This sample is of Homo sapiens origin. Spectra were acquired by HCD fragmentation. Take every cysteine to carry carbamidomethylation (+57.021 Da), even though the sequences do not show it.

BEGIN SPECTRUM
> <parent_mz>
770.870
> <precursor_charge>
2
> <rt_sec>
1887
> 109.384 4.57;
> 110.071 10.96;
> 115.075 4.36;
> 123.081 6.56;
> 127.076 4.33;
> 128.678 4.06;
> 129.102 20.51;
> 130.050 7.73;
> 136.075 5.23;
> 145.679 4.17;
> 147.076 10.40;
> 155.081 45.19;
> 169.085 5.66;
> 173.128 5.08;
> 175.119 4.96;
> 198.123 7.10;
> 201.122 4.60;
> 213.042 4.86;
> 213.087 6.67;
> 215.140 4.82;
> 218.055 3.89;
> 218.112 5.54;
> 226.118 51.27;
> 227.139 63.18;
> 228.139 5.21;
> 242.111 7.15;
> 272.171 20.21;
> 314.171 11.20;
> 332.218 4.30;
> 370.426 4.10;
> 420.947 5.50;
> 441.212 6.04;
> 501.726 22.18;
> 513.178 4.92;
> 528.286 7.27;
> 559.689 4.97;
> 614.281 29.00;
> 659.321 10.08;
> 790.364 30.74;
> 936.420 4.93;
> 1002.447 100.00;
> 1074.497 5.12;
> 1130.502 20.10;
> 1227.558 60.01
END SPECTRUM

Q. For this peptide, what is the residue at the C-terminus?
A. The residue is arginine (R).

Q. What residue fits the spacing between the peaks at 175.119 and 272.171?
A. With a residue mass of 97.053, proline (P) matches the gap of 97.052.

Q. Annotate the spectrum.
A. 155.081 (internal PG); 173.128 (internal LS-CO); 175.119 (y1); 198.123 (internal QP-CO); 201.122 (internal LS); 213.087 (internal PD); 226.118 (internal QP); 227.139 (b2); 242.111 (internal SPG); 272.171 (y2); 314.171 (b3); 501.726 (y8^2); 528.286 (y4); 614.281 (y11^2); 659.321 (y5); 790.364 (y6); 1002.447 (y8); 1130.502 (y10); 1227.558 (y11)

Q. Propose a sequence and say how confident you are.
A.
  [+42.0106]-ALSPGAPDMMQQPR (confident)

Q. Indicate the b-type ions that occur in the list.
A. b2 and b3.